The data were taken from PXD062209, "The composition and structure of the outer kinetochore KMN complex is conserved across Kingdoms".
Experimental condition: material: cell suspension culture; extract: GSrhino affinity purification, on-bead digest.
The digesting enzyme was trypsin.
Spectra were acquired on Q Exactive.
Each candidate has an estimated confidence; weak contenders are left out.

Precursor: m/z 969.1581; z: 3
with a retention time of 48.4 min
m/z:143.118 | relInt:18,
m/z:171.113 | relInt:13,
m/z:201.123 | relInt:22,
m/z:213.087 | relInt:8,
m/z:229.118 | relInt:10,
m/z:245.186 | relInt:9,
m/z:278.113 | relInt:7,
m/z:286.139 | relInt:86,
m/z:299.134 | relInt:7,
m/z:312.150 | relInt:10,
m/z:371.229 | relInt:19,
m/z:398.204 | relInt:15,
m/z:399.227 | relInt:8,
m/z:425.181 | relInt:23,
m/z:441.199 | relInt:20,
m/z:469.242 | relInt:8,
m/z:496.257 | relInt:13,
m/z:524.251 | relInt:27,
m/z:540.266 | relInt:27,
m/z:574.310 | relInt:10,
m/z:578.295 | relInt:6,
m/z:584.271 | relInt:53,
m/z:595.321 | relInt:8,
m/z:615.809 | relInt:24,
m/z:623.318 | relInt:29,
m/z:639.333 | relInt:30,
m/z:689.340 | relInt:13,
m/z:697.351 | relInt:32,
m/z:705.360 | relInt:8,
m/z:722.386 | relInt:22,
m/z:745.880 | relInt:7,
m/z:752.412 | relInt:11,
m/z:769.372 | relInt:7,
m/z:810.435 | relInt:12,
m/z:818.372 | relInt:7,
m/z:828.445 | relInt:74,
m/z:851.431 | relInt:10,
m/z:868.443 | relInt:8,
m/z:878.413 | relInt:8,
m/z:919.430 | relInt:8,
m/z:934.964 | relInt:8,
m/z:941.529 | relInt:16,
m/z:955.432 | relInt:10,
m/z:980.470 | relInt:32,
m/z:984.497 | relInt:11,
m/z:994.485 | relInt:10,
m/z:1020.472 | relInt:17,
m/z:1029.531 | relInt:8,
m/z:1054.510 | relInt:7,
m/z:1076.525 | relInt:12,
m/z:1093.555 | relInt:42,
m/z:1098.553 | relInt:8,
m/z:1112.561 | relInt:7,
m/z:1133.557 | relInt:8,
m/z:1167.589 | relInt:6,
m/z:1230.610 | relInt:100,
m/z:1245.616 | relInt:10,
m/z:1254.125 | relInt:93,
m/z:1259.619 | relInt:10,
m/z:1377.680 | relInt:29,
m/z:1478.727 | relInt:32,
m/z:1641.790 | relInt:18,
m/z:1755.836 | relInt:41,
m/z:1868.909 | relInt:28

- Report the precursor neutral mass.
  Multiplying (m/z − 1.00728) by 3 gives a neutral mass of 2904.452 Da.

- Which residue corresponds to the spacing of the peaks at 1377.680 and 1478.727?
  A gap of 101.047 fits threonine (T), residue mass 101.048.

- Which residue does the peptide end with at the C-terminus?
  Residue: arginine (R).

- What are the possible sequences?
  GLDIPDVEVVINYTFPLTTEDYVHR (near certain)

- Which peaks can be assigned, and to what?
  143.12 is a2, 171.11 is b2, 201.12 is int LD-CO, 213.09 is int PD, 229.12 is int LD, 278.11 is int NY, 286.14 is b3, 371.23 is a4, 399.23 is b4, 441.20 is int DIPD, 540.27 is int PDVEV, 574.31 is y4, 615.81 is y10^2, 639.33 is int PDVEVV, 689.34 is y5, 818.37 is y6, 878.41 is y14^2, 919.43 is y7, 934.96 is y15^2, 984.50 is y16^2, 1020.47 is y8, 1098.55 is y18^2, 1133.56 is y9, 1230.61 is y10, 1245.62 is y21-NH3^2, 1254.13 is y21^2, 1377.68 is y11, 1478.73 is y12, 1641.79 is y13, 1755.84 is y14, 1868.91 is y15

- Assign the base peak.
  The identity of the m/z 1230.610 peak is y10: the last 10 residues (PLTTEDYVHR), charge 1+.

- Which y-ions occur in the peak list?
  y4, y5, y6, y7, y8, y9, y10, y11, y12, y13, y14, y15, y16, y18 and y21.

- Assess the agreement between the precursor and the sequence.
  The error is -0.7 ppm relative to the theoretical m/z of 969.1588.